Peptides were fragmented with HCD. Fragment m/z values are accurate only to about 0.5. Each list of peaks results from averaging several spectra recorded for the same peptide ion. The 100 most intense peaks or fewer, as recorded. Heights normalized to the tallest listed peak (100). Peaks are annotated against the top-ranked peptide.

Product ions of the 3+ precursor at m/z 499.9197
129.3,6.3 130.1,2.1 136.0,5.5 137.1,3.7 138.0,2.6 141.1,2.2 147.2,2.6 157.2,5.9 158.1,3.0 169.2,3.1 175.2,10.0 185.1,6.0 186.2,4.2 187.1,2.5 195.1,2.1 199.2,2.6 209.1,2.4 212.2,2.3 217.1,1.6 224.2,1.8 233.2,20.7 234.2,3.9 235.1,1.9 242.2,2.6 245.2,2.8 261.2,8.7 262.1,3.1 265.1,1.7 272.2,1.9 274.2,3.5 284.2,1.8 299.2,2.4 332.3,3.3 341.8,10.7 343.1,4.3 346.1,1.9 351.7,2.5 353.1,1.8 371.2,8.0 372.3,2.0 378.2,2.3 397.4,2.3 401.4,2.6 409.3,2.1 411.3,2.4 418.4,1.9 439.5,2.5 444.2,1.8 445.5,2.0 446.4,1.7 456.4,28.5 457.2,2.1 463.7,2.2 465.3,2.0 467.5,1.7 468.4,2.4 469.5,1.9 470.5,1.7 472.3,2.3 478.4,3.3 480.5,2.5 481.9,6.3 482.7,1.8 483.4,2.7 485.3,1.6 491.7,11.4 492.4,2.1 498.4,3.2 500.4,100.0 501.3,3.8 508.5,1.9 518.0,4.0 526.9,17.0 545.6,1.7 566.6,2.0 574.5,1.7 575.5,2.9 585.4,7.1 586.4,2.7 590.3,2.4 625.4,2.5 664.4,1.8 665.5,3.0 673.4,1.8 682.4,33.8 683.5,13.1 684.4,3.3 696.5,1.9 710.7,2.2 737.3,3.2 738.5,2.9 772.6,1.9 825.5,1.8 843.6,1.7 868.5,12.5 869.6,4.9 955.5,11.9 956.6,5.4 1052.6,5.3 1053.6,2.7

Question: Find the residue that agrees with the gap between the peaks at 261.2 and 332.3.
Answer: Here the gap is 71.1, a match for alanine (A) with its residue mass of 71.0.

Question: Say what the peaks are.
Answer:
175.2	y1 +R
274.2	y2 +V
411.3	y3 +H
585.4	y5 +SS
682.4	y6 +P
341.8	y6^2+
868.5	y8 +GE
955.5	y9 +S
478.4	y9^2+
1052.6	y10 +P
526.9	y10^2+
261.2	b2 +FL
332.3	b3 +A
157.2	y1-H2O
664.4	y6-H2O
665.5	y6-NH3
518.0	y10-H2O^2+
233.2	a2
586.4	y5 isotope
683.5	y6 isotope
869.6	y8 isotope
956.6	y9 isotope
1053.6	y10 isotope

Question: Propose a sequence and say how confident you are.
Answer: FLANPSGEPSSHVR
Posterior probability: 0.99
Next best: none in contention

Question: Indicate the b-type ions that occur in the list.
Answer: b2 and b3.

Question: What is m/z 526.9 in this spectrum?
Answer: m/z 526.9 corresponds to y10^2+, i.e. the last 10 residues (PSGEPSSHVR), charge 2+.